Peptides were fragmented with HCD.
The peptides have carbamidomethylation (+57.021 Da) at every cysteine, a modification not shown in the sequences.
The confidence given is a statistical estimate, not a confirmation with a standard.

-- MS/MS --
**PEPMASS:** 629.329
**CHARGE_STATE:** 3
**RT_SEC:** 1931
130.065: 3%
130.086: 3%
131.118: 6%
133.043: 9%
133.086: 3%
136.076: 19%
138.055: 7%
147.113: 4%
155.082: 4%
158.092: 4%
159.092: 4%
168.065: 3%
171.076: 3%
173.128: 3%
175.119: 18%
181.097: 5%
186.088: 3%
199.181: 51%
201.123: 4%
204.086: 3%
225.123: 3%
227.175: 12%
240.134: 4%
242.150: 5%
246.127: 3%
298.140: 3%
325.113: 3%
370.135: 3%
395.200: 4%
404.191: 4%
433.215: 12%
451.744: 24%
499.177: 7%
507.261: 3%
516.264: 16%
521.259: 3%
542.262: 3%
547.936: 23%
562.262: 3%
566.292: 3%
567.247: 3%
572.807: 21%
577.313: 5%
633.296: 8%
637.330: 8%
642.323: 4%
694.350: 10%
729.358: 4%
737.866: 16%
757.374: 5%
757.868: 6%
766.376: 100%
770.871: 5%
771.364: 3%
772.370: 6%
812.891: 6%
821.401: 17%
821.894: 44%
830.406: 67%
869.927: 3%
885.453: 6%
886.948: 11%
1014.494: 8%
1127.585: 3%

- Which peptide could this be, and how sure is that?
  LLQGSNEIEIRAEGNSR
Certainty: very strong
Competing matches: -

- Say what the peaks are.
  158.09 y1-NH3, 175.12 y1, 186.09 int(QG), 199.18 a2, 227.18 b2, 242.15 int(LQ), 395.20 y7^2+, 433.22 y4, 451.74 y8^2+, 507.26 y9-H2O^2+, 516.26 y9^2+, 562.26 y5, 572.81 y10^2+, 633.30 y6, 637.33 y11^2+, 694.35 y12^2+, 729.36 y13-NH3^2+, 737.87 y13^2+, 757.37 y14-H2O^2+, 757.87 y14-NH3^2+, 766.38 y14^2+, 772.37 y7-NH3, 821.40 y15-H2O^2+, 821.89 y15-NH3^2+, 830.41 y15^2+, 885.45 y8-NH3, 886.95 y16^2+, 1014.49 y9-NH3, 1127.59 y10-NH3

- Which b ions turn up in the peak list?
  b2.

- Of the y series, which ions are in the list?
  y1, y4, y5, y6, y7, y8, y9, y10, y11, y12, y13, y14, y15 and y16.

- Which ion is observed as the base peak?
  Ion: y14^2+. m/z: 766.376. Corresponds to the last 14 residues (GSNEIEIRAEGNSR), charge 2+.